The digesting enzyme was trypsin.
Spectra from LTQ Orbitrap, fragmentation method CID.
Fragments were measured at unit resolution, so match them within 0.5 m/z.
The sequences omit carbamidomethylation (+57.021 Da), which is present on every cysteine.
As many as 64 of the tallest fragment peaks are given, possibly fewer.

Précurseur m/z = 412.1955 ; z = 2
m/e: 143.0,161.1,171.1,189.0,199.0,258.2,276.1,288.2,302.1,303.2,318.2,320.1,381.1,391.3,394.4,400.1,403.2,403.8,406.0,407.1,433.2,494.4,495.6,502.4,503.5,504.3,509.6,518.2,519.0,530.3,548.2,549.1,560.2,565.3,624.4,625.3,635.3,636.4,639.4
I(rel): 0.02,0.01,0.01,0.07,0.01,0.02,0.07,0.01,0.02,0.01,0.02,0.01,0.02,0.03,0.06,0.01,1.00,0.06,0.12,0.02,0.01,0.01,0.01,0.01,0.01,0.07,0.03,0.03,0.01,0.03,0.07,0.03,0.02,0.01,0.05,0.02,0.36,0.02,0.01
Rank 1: STMLDEK (0.95)
Elemental formula: C33H58N8O14S; Mass error: -3.5 ppm; Measured neutral mass: 822.376 Da; Stretches of unproven order: S1-T2, E6-K7
Ion assignments: 189.0 -> b2, 276.1 -> y2, 302.1 -> b3-H2O, 391.3 -> y3, 403.2 -> parent-H2O++, 504.3 -> y4, 530.3 -> b5-H2O, 548.2 -> b5, 549.1 -> b5 isotope, 635.3 -> y5, 636.4 -> y5 isotope